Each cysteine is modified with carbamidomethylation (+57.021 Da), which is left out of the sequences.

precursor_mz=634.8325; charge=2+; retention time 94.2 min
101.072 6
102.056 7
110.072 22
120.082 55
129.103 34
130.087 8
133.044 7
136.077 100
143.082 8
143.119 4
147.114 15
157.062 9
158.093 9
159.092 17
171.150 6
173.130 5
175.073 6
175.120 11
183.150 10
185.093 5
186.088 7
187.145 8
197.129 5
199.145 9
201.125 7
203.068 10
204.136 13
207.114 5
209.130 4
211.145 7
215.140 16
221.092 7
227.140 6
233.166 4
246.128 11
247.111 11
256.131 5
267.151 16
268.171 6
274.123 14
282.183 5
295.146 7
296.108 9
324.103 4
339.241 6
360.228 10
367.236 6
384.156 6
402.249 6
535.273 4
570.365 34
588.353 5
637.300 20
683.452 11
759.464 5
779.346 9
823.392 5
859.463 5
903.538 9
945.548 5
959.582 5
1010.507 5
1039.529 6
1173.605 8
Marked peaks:
147.114 → y1 +K
204.136 → y2 +G
360.228 → y4 +GV
570.365 → y6 +PL
683.452 → y7 +L
903.538 → y9 +GY
203.068 → b2 +SD
129.103 → y1-H2O
130.087 → y1-NH3
175.073 → a2
367.236 → int(PLGV)
384.156 → int(YGY)
136.077 → imm. Y
Candidate sequences:
1) SDYGYLPLGVGK [secure]
Modified residues: none | Chemical formula: C59H89N13O18 | Precursor error: +4.4 ppm | Share of listed intensity explained: 37% | Bonds covered: 7 of 11 | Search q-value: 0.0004 | From protein: arginine--tRNA ligase (CAALFM_C101530CA, A0A1D8PCI5) | Protein positions: 131-142 | Observed mass: 1267.650 Da | Residues the ladder does not order: S1-D2, G4-Y5, P7-L8, G9-V10

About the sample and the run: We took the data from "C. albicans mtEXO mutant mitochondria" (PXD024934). Source organism: Candida albicans. Recorded for this sample: material: isolated mitochondria; extract: FASP trypsin digest. Digestion was done with trypsin. Acquired on LTQ Orbitrap Elite with HCD.